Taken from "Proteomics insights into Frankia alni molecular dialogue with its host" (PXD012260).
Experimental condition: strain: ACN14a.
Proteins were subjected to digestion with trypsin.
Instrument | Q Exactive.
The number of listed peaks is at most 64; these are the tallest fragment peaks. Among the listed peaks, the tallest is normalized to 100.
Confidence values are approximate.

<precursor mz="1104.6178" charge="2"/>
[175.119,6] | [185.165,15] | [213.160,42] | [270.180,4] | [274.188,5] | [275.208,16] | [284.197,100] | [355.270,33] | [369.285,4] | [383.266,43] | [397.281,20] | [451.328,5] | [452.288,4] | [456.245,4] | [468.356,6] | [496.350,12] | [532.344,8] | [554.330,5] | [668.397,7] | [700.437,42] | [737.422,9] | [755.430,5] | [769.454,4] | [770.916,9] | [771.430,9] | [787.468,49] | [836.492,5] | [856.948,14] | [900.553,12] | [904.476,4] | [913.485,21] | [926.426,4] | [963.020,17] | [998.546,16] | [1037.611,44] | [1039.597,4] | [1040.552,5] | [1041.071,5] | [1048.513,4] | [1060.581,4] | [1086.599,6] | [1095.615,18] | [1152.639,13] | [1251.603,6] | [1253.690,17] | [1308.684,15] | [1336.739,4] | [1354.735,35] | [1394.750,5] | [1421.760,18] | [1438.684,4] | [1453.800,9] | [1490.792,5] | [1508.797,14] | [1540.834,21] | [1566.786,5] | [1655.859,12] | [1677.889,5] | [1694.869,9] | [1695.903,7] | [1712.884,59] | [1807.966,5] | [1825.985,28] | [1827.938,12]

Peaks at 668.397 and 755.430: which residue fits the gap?
A residue mass of 87.032, that of serine (S), matches the observed gap of 87.033.

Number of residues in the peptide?
The peptide has 22 residues.

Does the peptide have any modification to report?
Modifications to report: none.

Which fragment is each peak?
y2 275.208, y5 532.344, y7 700.437, y8 787.468, y9 900.553, y10 1037.611, y11 1152.639, y12 1253.690, y13 1354.735, y14 1453.800, y15 1540.834, y15^2+ 770.916, y16 1655.859, y17 1712.884, y17^2+ 856.948, y18^2+ 913.485, y19^2+ 963.020, y20^2+ 998.546, b2 213.160, b3 284.197, b4 383.266, b5 496.350, b7 668.397, b8 755.430, b13 1308.684, b14 1421.760, b15 1508.797, y8-H2O 769.454, y17-H2O 1694.869, y18-H2O 1807.966, y18-H2O^2+ 904.476, b8-H2O 737.422, b9-H2O 836.492, b15-H2O 1490.792, a2 185.165, a4 355.270, a5 468.356, precursor-H2O^2+ 1095.615, int(VLG) 270.180, int(LAVL) 397.281, int(PAGSIK) 554.330

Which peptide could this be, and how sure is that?
VLAVLGDSVTTDHISPAGSIKK (near certain)

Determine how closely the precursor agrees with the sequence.
The m/z calculates to 1104.6154, so the error is +2.2 ppm.

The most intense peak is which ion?
At m/z 284.197 the ion is b3, which denotes the first 3 residues (VLA), charge 1+.